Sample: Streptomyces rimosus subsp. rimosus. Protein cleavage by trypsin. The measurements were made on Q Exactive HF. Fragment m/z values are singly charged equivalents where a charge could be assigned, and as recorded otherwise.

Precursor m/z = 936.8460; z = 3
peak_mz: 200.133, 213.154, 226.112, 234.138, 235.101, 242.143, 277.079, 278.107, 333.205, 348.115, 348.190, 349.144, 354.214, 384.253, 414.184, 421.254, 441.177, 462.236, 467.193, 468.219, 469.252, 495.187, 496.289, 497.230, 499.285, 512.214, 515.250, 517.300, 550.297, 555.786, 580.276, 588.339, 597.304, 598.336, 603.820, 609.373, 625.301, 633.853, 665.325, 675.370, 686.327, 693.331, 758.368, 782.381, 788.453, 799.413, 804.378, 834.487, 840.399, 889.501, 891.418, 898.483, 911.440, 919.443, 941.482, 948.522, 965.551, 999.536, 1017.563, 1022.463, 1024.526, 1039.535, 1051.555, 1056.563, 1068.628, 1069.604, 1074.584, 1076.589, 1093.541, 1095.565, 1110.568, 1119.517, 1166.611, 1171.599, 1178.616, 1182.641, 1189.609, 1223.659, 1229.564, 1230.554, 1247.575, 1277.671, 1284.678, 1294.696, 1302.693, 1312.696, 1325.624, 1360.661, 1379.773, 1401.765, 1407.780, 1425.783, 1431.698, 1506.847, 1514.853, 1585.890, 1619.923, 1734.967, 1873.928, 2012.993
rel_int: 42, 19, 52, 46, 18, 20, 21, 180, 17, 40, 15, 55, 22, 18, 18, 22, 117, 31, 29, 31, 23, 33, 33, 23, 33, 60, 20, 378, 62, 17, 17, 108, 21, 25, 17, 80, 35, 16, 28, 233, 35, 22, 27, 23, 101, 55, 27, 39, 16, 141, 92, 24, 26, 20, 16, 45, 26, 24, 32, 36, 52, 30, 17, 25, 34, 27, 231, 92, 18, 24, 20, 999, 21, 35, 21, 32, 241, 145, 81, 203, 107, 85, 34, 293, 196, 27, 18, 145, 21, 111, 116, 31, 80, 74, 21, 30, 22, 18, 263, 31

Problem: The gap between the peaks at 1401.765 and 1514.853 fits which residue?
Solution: The interval measures 113.088 and matches leucine or isoleucine (L/I), residue mass 113.084.

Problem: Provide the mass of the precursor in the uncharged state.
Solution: The m/z less the proton mass (1.00728), all multiplied by 3, is 2807.516 Da.

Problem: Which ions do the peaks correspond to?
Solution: y5 = 517.300, y6 +A = 588.339, y7 +S = 675.370, y8 +I = 788.453, y9 +T = 889.501, y10 +Q = 1017.563, y11 +G = 1074.584, y12 +D = 1189.609, y13 +L = 1302.693, y14 +V = 1401.765, y15 +I = 1514.853, y16 +A = 1585.890, b6 = 609.373, b8 +PQ = 834.487, b9 +N = 948.522, b10 +Q = 1076.589, b11 +F = 1223.659, b12 +A = 1294.696, b13 +I = 1407.780, b14 +V = 1506.847, b15 +L = 1619.923, b16 +D = 1734.967, y5-18 = 499.285, y11-18 = 1056.563, y12-18 = 1171.599, y13-18 = 1284.678, b11-17^2+ = 603.820, b12-17 = 1277.671, int KPQ = 354.214, int QPQN = 468.219, int PQNQFA = 686.327, int PQPQNQ = 693.331

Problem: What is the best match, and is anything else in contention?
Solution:
1. LAAKPQPQNQFAIVLDGQTISAPSVSK (0.99)